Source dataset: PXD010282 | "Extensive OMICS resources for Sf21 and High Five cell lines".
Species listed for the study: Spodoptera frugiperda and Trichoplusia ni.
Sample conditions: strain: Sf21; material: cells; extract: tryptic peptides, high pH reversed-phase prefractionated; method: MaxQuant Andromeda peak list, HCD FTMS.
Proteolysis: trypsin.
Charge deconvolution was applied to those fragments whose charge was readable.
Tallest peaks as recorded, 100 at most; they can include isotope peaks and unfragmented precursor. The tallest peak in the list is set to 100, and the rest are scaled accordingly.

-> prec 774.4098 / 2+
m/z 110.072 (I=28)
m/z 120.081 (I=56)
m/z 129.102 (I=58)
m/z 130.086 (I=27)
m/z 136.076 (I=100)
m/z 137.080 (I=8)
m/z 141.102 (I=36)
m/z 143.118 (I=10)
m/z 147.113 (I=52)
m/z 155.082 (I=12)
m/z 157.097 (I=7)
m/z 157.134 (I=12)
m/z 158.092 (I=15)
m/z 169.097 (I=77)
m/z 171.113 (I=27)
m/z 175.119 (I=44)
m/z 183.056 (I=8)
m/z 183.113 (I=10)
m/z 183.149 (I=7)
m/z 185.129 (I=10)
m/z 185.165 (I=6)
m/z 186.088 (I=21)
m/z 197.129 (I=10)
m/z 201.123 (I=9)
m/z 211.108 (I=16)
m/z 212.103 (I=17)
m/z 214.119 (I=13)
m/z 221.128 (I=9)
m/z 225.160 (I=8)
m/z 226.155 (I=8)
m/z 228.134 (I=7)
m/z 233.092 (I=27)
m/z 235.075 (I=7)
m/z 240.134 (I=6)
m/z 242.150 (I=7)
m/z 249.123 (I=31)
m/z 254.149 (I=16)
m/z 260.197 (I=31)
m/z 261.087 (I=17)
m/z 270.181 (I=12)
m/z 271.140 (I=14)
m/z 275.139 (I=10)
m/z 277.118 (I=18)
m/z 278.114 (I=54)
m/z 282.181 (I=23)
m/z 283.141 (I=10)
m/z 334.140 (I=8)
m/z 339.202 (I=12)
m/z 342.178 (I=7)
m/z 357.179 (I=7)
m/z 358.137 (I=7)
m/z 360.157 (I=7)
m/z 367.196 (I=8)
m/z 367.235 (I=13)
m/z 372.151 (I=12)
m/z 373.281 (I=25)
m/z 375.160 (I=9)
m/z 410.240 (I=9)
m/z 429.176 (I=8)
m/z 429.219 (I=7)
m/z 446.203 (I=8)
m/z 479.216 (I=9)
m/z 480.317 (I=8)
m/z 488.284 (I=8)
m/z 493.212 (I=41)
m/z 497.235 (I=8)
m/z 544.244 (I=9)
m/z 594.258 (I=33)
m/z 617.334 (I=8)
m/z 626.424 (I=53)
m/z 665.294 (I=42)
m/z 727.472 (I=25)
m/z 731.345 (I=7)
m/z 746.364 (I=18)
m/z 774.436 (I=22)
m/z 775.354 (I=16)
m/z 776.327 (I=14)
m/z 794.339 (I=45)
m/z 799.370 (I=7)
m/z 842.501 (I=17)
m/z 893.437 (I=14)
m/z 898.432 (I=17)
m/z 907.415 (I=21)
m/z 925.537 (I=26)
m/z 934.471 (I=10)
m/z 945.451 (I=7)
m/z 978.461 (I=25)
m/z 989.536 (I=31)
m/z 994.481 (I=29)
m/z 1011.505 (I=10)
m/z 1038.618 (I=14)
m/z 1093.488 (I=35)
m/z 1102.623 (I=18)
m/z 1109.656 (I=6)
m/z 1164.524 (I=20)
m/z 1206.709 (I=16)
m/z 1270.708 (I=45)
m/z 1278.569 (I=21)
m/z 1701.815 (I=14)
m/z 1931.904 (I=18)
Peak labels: 147.11: y1 | 260.20: y2 | 373.28: y3 | 626.42: y6 | 727.47: y7 | 842.50: y8 | 989.54: y9 | 1102.62: y10 | 1270.71: y12 | 278.11: b2 | 446.20: b4 | 129.10: y1-18 | 130.09: y1-17 | 925.54: y9-64 | 1038.62: y10-64 | 1109.66: y11-64 | 1206.71: y12-64 | 261.09: b2-17 | 358.14: b3-17 | 429.18: b4-17 | 254.15: int(PGV) | 270.18: int(GVL) | 282.18: int(PAI) | 283.14: int(NPA) | 367.24: int(PGVL) | 429.22: int(PAIM(ox)) | 480.32: int(PGVLL) | 544.24: int(PAIM(ox)D) | 136.08: imm Y | 137.08: imm Y 13C
Best hit: YNPAIM(ox)DTPGVLLK
Assignment confidence: 99%
Modifications: oxidation on M6 | Elemental formula: C70H114N16O21S | Calculated mass: 1546.8065 Da | Precursor mass error: -0.9 ppm | Backbone bonds with an ion: 9 of 13 | Order not shown by the fragments: Y1-N2, P3-A4, P9-V11